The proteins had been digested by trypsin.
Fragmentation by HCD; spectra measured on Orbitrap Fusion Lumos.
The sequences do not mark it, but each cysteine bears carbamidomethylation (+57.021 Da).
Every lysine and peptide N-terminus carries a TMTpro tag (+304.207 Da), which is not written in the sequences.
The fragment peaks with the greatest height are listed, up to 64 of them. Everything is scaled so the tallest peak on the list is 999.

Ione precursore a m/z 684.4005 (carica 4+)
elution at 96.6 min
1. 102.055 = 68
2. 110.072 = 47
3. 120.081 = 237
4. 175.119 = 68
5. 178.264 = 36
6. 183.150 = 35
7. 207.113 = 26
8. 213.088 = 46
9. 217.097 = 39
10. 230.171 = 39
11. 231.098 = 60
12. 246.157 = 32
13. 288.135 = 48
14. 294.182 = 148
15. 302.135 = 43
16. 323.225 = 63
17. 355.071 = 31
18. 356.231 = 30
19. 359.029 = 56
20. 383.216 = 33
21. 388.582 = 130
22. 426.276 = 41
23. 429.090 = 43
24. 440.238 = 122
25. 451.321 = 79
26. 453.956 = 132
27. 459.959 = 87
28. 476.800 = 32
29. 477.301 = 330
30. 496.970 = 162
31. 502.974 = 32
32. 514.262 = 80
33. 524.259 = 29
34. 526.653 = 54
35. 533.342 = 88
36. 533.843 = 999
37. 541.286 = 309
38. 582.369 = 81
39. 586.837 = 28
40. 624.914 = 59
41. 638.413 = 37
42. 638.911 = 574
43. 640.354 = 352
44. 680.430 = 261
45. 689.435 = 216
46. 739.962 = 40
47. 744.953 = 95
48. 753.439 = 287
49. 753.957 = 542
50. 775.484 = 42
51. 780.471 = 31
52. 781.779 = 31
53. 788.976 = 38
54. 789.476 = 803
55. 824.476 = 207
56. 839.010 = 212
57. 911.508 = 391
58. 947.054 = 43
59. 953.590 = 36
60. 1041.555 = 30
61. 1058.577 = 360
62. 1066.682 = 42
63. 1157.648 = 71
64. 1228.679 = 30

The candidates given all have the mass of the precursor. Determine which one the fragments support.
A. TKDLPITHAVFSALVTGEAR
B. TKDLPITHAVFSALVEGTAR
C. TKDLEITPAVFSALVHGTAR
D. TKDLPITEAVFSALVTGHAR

Answer D: TKDLPITEAVFSALVTGHAR. Counting the matched b and y ions gives 9 for A, 9 for B, 17 for C and 22 for D.

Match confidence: 99%
Fragment matches: immonium E (102.055), immonium H (110.072), immonium F (120.081), y1 (175.119), internal TE-H2O (213.088), internal TE (231.098), y2 (246.157), internal TEA (302.135), y3 (383.216), y4 (440.238), b3^2+ (477.301), y5-NH3 (524.259), b4^2+ (533.843), y5 (541.286), b5^2+ (582.369), b6^2+ (638.911), y6 (640.354), b7-H2O^2+ (680.430), b7^2+ (689.435), b8-H2O^2+ (744.953), y7 (753.439), b8^2+ (753.957), b9-H2O^2+ (780.471), b9^2+ (789.476), y8 (824.476), b10^2+ (839.010), y9 (911.508), b12-H2O^2+ (947.054), b3 (953.590), y10-NH3 (1041.555), y10 (1058.577), b4 (1066.682), y11 (1157.648), y12 (1228.679)